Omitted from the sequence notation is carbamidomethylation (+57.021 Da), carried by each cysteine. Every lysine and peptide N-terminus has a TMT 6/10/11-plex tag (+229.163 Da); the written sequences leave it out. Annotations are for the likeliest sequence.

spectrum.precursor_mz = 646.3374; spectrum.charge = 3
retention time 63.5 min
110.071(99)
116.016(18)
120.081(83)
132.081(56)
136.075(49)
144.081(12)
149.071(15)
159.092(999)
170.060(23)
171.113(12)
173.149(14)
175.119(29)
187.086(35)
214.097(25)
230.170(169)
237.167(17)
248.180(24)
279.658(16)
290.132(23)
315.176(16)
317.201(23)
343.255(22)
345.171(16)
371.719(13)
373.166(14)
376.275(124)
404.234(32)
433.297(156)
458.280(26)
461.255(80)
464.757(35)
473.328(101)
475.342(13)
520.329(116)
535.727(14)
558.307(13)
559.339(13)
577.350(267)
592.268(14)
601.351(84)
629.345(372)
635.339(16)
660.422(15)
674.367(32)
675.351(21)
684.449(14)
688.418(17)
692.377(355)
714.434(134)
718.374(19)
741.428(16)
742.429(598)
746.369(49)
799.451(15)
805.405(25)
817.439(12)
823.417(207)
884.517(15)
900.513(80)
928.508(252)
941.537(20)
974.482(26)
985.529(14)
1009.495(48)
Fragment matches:
ion	m/z
W immonium	159.092
intact tag	230.170
b1	317.201
int. WW-CO	345.171
int. WW	373.166
y1	376.275
b2	404.234
y2	433.297
b3	461.255
y3	520.329
b4	558.307
y4-H2O	559.339
y4	577.350
a5	601.351
b5	629.345
y5-H2O	674.367
y5-NH3	675.351
y5	692.377
a6	714.434
b6	742.429
y6-H2O	805.405
y6	823.417
a7	900.513
b7	928.508
y7	1009.495
First choice: SSGPALWWMN(deam)GSGK
Confidence: 0.99
Competing matches: n/a
Modifications: deamidation on N10 | Chemical formula: C82[13C]8H135N19[15N]2O24S | Theoretical neutral mass: 1935.9919 Da | Precursor error: -0.8 ppm | Cleavages seen: 13 of 13 | From protein: Acyl-coenzyme A synthetase ACSM2, mitochondrial (Acsm2, Q8K0L3) | Protein positions: 64-77 | Taxon: Mus musculus | Stretches of unproven order: none

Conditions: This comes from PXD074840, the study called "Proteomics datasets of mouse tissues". The origin of the sample is Mus musculus. Conditions of this sample: strain: C57BL/6N; sex: male and female mixed in TMT set. Proteins were proteolysed with trypsin. MS/MS on Orbitrap Exploris 240, fragmentation by HCD.